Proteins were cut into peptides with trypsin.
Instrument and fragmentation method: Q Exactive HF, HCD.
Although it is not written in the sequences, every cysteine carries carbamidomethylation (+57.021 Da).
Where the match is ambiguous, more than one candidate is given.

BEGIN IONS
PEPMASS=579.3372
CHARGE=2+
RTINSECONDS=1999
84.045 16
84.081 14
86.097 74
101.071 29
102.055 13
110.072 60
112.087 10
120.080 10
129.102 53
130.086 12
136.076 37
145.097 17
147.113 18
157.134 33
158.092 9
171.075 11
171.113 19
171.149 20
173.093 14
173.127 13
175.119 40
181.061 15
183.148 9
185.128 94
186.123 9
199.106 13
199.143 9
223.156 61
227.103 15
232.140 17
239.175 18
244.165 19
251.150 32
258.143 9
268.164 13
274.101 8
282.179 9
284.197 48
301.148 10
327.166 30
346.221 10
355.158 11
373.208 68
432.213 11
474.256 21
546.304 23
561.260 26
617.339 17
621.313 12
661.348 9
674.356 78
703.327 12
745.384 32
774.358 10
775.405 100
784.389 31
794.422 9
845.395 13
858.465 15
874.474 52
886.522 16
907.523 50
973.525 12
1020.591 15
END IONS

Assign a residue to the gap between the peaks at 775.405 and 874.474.
A residue mass of 99.068, that of valine (V), matches the observed gap of 99.069.

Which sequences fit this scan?
1. IAVVTGAGSGIGR	99%

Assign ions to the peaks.
775.405 y9+
185.128 b2+
674.356 y8+
86.097 imm. L/I
874.474 y10+
284.197 b3+
175.119 y1+
157.134 a2+
546.304 y6+
232.140 y2+
617.339 y7+
112.087 imm. R-NH3
158.092 y1-NH3+
258.143 VTG internal

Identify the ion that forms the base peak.
Ion: y9+. m/z: 775.405. Corresponds to the last 9 residues (TGAGSGIGR), charge 1+.

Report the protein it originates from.
SDR family oxidoreductase (OGH68_10060, A0ABY6I7H9), residues 7 to 19.